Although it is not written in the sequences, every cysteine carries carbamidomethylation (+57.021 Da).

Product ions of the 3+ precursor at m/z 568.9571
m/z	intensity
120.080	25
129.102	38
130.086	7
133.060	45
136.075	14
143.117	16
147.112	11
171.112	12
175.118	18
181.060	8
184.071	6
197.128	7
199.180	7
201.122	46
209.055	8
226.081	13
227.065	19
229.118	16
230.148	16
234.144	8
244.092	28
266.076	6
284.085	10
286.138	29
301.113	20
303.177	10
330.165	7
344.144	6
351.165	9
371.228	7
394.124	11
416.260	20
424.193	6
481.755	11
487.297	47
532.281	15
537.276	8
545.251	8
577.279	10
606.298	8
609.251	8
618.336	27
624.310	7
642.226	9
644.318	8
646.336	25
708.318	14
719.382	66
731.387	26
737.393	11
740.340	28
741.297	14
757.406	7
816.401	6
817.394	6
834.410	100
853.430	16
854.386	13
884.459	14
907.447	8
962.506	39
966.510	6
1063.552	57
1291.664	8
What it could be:
* DQGIDITKDTMALQR - very strong, 99%
Mods: none
Chemical formula: C70H121N21O26S
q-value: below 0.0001
Protein: DnaK (MEDL_37204, A0A8S3T4L3)
Protein positions: 291-305
Organism: Mytilus edulis
Residues the ladder does not order: D1-Q2, D5-I6
Fragment ions:
120.080	25	?
129.102	38	?
130.086	7	?
133.060	45	?
136.075	14	?
143.117	16	GI-CO internal
147.112	11	?
171.112	12	GI internal
175.118	18	y1
181.060	8	?
184.071	6	?
197.128	7	?
199.180	7	?
201.122	46	ID-CO internal
209.055	8	?
226.081	13	b2-H2O
227.065	19	b2-NH3
229.118	16	ID internal
230.148	16	TK internal
234.144	8	?
244.092	28	b2
266.076	6	?
284.085	10	b3-NH3
286.138	29	GID internal
301.113	20	b3
303.177	10	y2
330.165	7	DIT internal
344.144	6	?
351.165	9	?
371.228	7	?
394.124	11	?
416.260	20	y3
424.193	6	?
481.755	11	y8 2+
487.297	47	y4
532.281	15	y9 2+
537.276	8	?
545.251	8	?
577.279	10	?
606.298	8	?
609.251	8	?
618.336	27	y5
624.310	7	?
642.226	9	?
644.318	8	?
646.336	25	y11 2+
708.318	14	?
719.382	66	y6
731.387	26	y13 2+
737.393	11	?
740.340	28	?
741.297	14	?
757.406	7	?
816.401	6	y7-H2O
817.394	6	?
834.410	100	y7
853.430	16	b8-H2O
854.386	13	?
884.459	14	?
907.447	8	?
962.506	39	y8
966.510	6	?
1063.552	57	y9
1291.664	8	y11
Looks chimeric with: DNGM[Oxidation]HAVIIYDDLSK [z=3] - y1 147.112, y2 234.144, y5 577.279, b6 642.226, y6 740.340, b7 741.297, y8 966.510

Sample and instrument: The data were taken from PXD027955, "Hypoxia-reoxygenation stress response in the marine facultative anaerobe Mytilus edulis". Sample species: Mytilus edulis. The sample: material: digestive gland mitochondria; extract: phosphoprotein enrichment; treatment: hypoxia-reoxygenation (10 min anoxia, 15 min reoxygenation). Protease for the digest: trypsin. Mass spectrometer used: Q Exactive.